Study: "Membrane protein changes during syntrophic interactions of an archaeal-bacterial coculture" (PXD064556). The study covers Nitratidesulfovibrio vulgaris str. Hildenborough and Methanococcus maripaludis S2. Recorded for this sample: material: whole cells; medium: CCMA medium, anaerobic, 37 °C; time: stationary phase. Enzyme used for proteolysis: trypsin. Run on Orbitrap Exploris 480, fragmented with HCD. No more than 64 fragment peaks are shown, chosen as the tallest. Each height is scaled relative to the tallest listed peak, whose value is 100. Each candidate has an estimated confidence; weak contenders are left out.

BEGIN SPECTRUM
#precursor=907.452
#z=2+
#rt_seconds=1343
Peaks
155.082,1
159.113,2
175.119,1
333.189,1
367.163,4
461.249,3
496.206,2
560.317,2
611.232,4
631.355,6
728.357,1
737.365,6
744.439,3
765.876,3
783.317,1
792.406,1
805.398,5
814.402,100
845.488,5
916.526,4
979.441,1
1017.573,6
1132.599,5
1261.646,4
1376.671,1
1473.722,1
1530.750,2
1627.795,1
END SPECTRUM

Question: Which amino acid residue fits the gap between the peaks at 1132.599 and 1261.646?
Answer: gap=129.047; residue=glutamate (E); residue mass=129.043

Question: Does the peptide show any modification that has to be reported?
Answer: No, none to report.

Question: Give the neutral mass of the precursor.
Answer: Subtract 1.00728 from the m/z and multiply the result by 2: 1812.889 Da.

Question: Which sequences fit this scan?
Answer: SVPGPDEDTATIAVQSAR
Match confidence: confident

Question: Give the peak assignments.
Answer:
155.082 internal-PG
159.113 a2
175.119 y1
333.189 y3
367.163 internal-PGPD
461.249 y4
496.206 internal-PGPDE
560.317 y5
611.232 internal-PGPDED
631.355 y6
728.357 y14-H2O²⁺
737.365 y14²⁺
744.439 y7
765.876 y15²⁺
805.398 y16-H2O²⁺
814.402 y16²⁺
845.488 y8
916.526 y9
1017.573 y10
1132.599 y11
1261.646 y12
1376.671 y13
1473.722 y14
1530.750 y15
1627.795 y16

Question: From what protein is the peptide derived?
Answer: Hydroxymethylglutaryl-CoA synthase (MMP1211, Q6LXY3, Methanococcus maripaludis), residues 44 to 61.